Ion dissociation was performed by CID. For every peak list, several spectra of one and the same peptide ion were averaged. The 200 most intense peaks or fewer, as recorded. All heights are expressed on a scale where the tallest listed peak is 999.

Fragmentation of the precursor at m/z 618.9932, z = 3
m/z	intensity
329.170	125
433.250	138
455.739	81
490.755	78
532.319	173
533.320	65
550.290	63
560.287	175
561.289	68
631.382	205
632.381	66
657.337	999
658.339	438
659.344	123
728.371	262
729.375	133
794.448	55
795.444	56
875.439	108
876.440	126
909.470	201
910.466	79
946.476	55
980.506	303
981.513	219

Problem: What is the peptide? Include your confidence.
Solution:
#1 PVHVVVYDAFAPWAQR | high, 99%

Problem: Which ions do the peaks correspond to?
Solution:
- y4, 560.287
- y5, 657.337
- y5++, 329.170
- y6, 728.371
- y7, 875.439
- y8, 946.476
- b4, 433.250
- b5, 532.319
- b6, 631.382
- b7, 794.448
- b8, 909.470
- b9, 980.506
- b9++, 490.755
- b5 isotope, 533.320
- y4 isotope, 561.289
- b6 isotope, 632.381
- y5 isotope, 658.339
- y5 2nd isotope, 659.344
- y6 isotope, 729.375
- b7 isotope, 795.444
- b8 isotope, 910.466
- b9 isotope, 981.513